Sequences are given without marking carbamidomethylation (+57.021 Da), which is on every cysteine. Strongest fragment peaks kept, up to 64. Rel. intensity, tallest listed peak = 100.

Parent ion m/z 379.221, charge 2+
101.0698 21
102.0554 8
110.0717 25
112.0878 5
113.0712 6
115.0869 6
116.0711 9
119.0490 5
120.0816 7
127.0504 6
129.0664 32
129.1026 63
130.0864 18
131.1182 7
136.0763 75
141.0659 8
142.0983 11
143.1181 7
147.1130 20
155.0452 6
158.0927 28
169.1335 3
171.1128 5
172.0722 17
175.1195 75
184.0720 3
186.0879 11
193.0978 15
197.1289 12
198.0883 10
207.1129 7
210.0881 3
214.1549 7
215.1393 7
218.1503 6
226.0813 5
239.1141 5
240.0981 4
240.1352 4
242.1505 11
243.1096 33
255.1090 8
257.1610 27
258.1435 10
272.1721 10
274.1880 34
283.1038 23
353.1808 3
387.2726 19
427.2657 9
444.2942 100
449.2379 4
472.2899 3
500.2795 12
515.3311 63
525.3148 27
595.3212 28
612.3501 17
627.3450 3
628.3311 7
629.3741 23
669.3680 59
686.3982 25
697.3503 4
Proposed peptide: AGNAGIVR, 0.99
Modified residues: none; Chemical formula: C31H56N12O10; Calculated monoisotopic mass: 756.4242 Da; Explained intensity: 55%; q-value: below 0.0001; Residues the ladder does not order: none
Peak annotations: 444.29 [y4]; 175.12 [y1]; 515.33 [y5]; 669.37 [y7-NH3]; 274.19 [y2]; 243.11 [b3]; 129.07 [b2]; 158.09 [y1-NH3]; 257.16 [y2-NH3]; 686.40 [y7]; 629.37 [y6]; 101.07 [a2]; 387.27 [y3]; 172.07 [internal GN]; 612.35 [y6-NH3]; 186.09 [internal NA]; 242.15 [internal AGI]; 427.27 [y4-NH3]; 143.12 [internal GI-CO]; 112.09 [imm R-NH3]; 171.11 [internal GI]; 226.08 [b3-NH3]

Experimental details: The peptides result from digestion with trypsin. The instrument in this experiment was Q Exactive.